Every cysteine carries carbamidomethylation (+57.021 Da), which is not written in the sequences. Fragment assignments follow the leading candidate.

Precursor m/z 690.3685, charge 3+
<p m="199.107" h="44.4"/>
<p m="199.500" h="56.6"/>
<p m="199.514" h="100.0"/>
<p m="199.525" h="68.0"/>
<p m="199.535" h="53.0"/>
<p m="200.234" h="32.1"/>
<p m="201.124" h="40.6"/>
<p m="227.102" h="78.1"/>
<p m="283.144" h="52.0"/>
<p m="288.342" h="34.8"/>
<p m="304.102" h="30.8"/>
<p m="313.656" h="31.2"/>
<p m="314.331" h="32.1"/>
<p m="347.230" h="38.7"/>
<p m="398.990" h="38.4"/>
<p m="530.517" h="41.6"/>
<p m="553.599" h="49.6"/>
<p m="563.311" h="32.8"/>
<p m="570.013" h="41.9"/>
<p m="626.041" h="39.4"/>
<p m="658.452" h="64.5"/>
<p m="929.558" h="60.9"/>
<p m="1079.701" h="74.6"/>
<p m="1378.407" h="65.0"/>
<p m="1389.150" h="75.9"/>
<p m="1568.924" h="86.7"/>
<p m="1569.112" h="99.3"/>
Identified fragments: y3 (347.230), y6 (658.452), y9 (929.558), a2 (283.144)
Top candidate: FYEDLFPEVGDVVLVTVK, low, 60%
Measured neutral mass: 2068.084 Da

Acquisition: Derived from Schistosoma mansoni. Conditions of this sample: material: esophageal fragment; time: adult, 45 days after mouse infection. Protease used: trypsin.